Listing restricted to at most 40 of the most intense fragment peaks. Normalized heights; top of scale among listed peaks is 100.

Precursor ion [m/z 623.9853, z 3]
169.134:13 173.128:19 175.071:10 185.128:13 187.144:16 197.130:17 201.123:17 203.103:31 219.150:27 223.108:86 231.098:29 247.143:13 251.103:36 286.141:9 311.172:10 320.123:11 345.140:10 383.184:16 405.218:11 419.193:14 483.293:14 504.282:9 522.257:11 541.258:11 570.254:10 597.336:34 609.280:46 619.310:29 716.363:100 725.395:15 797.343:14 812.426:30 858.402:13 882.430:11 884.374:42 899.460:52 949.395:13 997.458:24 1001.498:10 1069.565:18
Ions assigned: y1 (185.128); a2 (203.103); b2 (231.098); internal-NPV (311.172); b3 (345.140); y4 (483.293); b5 (541.258); y5 (597.336); y6 (725.395); y7 (812.426); b8 (858.402); y8-NH3 (882.430); y8 (899.460); y10 (1069.565)
Candidates, best first:
#1 TENPVIM(ox)GLSSQNGQLR(+10)	99%
Calculated monoisotopic mass: 1868.9290 Da | Error: +2.7 ppm | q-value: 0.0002 | Species: Homo sapiens | Stretches of unproven order: T1-E2, P4-V5, I6-M7, G14-L16

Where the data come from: The sample was prepared from Homo sapiens. Sample details: strain: HAP1; material: cells; dose: 5 µM; time: 4 hours; extract: diGly (ubiquitin remnant) peptide enrichment. Peptides were generated by digestion with trypsin. The spectra come from Q Exactive Plus, and fragmentation was by HCD.